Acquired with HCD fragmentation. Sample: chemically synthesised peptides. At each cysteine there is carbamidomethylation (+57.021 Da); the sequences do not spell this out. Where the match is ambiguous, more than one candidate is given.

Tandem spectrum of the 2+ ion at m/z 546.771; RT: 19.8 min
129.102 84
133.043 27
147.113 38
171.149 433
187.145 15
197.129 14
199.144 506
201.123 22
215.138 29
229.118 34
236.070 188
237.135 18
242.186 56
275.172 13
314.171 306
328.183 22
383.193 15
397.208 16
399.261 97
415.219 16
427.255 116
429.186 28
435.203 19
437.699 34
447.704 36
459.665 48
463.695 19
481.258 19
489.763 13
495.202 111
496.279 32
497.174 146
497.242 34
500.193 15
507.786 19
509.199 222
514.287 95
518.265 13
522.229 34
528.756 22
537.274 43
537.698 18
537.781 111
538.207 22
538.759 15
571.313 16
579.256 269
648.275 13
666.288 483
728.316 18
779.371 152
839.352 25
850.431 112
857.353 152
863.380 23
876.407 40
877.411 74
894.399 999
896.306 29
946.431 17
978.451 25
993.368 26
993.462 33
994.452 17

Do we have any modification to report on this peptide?
No, none.

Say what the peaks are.
147.113 -> y1; 275.172 -> y2; 435.203 -> y3; 522.229 -> y4; 579.256 -> y5; 666.288 -> y6; 779.371 -> y7; 894.399 -> y8; 447.704 -> y8 2+; 993.462 -> y9; 497.242 -> y9 2+; 199.144 -> b2; 314.171 -> b3; 427.255 -> b4; 514.287 -> b5; 571.313 -> b6; 946.431 -> b9; 129.102 -> y1-H2O; 648.275 -> y6-H2O; 496.279 -> b5-H2O; 171.149 -> a2; 399.261 -> a4; 201.123 -> internal LS; 229.118 -> internal DL; 415.219 -> internal VDLS; 133.043 -> imm(C(cam))

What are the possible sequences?
VVDLSGSCQK
Assignment confidence: high, 99%

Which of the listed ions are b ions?
b2, b3, b4, b5, b6 and b9.